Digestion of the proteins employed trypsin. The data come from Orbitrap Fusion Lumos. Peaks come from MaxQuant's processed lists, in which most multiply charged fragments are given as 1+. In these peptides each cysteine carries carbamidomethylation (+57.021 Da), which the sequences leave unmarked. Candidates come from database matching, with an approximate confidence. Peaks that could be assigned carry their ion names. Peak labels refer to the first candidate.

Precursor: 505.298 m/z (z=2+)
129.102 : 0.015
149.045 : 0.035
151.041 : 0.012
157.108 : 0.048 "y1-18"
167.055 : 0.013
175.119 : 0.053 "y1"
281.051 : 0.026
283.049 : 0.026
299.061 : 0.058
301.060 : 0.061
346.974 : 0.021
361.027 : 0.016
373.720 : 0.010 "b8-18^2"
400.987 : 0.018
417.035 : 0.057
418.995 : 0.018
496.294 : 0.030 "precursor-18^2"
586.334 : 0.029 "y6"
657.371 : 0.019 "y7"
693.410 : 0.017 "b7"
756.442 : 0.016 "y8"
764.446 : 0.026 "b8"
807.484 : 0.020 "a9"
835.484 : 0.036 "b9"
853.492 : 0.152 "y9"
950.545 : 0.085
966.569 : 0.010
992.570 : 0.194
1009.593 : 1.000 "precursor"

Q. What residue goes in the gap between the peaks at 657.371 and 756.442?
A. For a gap of 99.071, the match is valine (V), with residue mass 99.068.

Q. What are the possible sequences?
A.
1. RPVAPATAAR [0.99]

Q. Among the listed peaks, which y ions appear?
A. y1, y6, y7, y8 and y9.

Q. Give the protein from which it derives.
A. Coiled-coil domain-containing protein 71L (CCDC71L, Q8N9Z2, Homo sapiens), residues 12 to 21.

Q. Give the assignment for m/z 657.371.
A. m/z 657.371, ion y7, the last 7 residues (APATAAR), charge 1+.